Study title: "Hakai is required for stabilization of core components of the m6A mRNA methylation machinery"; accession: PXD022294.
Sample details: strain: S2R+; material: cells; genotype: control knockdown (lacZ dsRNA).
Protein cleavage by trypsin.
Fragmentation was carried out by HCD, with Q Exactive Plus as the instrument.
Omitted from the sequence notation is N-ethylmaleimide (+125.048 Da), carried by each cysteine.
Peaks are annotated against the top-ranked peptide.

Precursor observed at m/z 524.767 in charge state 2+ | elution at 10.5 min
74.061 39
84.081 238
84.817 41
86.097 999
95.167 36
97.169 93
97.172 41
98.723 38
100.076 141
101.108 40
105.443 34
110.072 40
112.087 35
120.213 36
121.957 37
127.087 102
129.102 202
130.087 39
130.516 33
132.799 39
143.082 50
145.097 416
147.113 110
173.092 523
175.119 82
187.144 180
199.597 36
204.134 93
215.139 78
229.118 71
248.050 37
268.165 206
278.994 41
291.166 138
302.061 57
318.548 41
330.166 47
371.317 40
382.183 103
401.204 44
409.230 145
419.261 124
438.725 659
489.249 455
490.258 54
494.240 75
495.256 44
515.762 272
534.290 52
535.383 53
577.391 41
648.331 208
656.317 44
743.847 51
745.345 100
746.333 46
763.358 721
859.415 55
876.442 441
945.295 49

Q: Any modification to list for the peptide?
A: The answer is no.

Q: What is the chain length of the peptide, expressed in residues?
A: Number of residues: 10.

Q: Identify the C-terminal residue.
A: Lysine, written K.

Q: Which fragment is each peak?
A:
| m/z | ion |
|---|---|
| 147.113 | y1 |
| 204.134 | y2 |
| 291.166 | y3 |
| 419.261 | y4 |
| 534.290 | y5 |
| 648.331 | y6 |
| 763.358 | y7 |
| 382.183 | y7^2 |
| 876.442 | y8 |
| 438.725 | y8^2 |
| 489.249 | y9^2 |
| 173.092 | b2 |
| 401.204 | b4 |
| 129.102 | y1-18 |
| 130.087 | y1-17 |
| 745.345 | y7-18 |
| 746.333 | y7-17 |
| 859.415 | y8-17 |
| 268.165 | b3-18 |
| 145.097 | a2 |
| 515.762 | p-18^2 |
| 187.144 | internal-TI-28 |
| 215.139 | internal-TI |
| 229.118 | internal-ID |
| 330.166 | internal-TID |
| 74.061 | immonium T |
| 84.081 | immonium K-17 |
| 86.097 | immonium L/I |
| 101.108 | immonium K |

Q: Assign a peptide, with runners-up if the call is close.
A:
1. ATIDNDKSGK [99%]

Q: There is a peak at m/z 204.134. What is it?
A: The signal at m/z 204.134 is annotated y2: the last 2 residues (GK), charge 1+.